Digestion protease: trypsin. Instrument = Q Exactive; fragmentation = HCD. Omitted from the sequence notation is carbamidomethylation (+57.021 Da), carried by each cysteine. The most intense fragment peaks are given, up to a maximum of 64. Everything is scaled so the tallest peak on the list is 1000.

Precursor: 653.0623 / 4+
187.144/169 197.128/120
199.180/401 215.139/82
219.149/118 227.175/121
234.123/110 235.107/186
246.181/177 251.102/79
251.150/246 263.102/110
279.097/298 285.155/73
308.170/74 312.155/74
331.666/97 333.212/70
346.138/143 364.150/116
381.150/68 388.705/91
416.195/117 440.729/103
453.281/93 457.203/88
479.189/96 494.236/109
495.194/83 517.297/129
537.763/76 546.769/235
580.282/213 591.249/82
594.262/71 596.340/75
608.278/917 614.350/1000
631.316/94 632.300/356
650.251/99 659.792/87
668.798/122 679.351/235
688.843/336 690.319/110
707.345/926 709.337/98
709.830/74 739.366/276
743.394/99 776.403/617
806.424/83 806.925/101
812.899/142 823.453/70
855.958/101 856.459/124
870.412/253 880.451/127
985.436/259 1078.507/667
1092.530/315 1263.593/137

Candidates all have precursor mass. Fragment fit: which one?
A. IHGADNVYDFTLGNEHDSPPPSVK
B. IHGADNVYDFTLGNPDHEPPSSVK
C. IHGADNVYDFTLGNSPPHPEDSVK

Choice B (IHGADNVYDFTLGNPDHEPPSSVK).

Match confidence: 0.99
Assigned peaks: [(187.144, "int(TL-28)"), (197.128, "int(TL-18)"), (215.139, "int(TL)"), (235.107, "int(DF-28)"), (246.181, "y2"), (251.102, "int(YD-28)"), (251.150, "b2"), (263.102, "int(DF)"), (279.097, "int(YD)"), (285.155, "int(LGN)"), (308.170, "b3"), (333.212, "y3"), (346.138, "int(DFT-18)"), (364.150, "int(DFT)"), (381.150, "int(HGAD)"), (440.729, "y8^2+"), (479.189, "int(PDHE)"), (494.236, "b5"), (517.297, "y5"), (537.763, "y10-18^2+"), (546.769, "y10^2+"), (580.282, "a6"), (591.249, "b6-17"), (596.340, "y6-18"), (608.278, "b6"), (614.350, "y6"), (632.300, "y12^2+"), (679.351, "a7"), (688.843, "y13^2+"), (690.319, "b7-17"), (707.345, "b7"), (739.366, "y14^2+"), (743.394, "y7"), (812.899, "y15^2+"), (870.412, "b8"), (880.451, "y8"), (985.436, "b9"), (1092.530, "y10"), (1263.593, "y12")]